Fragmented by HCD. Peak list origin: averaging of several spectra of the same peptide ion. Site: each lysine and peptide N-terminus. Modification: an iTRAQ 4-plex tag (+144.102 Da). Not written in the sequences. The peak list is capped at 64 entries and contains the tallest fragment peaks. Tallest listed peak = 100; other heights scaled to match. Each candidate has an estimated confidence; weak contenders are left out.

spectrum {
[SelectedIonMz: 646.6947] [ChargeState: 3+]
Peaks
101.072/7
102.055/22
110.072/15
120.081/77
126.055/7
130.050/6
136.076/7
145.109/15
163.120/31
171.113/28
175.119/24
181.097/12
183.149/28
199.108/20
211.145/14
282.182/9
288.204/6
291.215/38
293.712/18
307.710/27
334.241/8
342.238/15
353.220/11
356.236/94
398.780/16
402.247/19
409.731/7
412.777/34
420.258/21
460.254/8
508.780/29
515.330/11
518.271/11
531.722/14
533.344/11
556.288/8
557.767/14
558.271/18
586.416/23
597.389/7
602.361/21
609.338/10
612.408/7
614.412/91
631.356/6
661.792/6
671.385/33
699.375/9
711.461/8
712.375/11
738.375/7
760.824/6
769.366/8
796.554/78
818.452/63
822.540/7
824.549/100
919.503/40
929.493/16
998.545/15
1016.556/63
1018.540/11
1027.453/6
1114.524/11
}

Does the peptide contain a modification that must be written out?
Yes. Modification list: phosphorylation on S10.

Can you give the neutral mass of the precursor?
1937.062 Da, which is the difference m/z − 1.00728 multiplied by 3.

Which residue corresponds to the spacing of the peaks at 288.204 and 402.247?
The spacing comes out at 114.043. That corresponds to asparagine (N), residue mass 114.043.

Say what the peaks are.
175.119 -> y1 +R; 288.204 -> y2 +L; 402.247 -> y3 +N; 515.330 -> y4 +L; 602.361 -> y5 +S; 769.366 -> y6 +S[+79.9663]; 1114.524 -> y9 +PTF; 557.767 -> y9++; 614.412 -> b4; 307.710 -> b4++; 711.461 -> b5 +P; 356.236 -> b5++; 824.549 -> b6 +L; 412.777 -> b6++; 712.375 -> b11++; 671.385 -> y6-H3PO4; 818.452 -> y7-H3PO4; 409.731 -> y7-H3PO4++; 919.503 -> y8-H3PO4; 460.254 -> y8-H3PO4++; 1016.556 -> y9-H3PO4; 508.780 -> y9-H3PO4++; 597.389 -> b4-NH3; 586.416 -> a4; 796.554 -> a6; 171.113 -> int(PT-CO); 181.097 -> int(PT-H2O); 183.149 -> int(LP-CO); 199.108 -> int(PT); 211.145 -> int(LP); 120.081 -> immonium F; 145.109 -> cleaved tag; 558.271 -> y9++ isotope

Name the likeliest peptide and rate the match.
RISLPLPTFS[+79.9663]SLNLR [0.95]

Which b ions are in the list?
b4, b5, b6 and b11.

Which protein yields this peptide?
Vimentin (Vim, P20152), residues 410 to 424.

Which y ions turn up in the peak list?
y1, y2, y3, y4, y5, y6 and y9.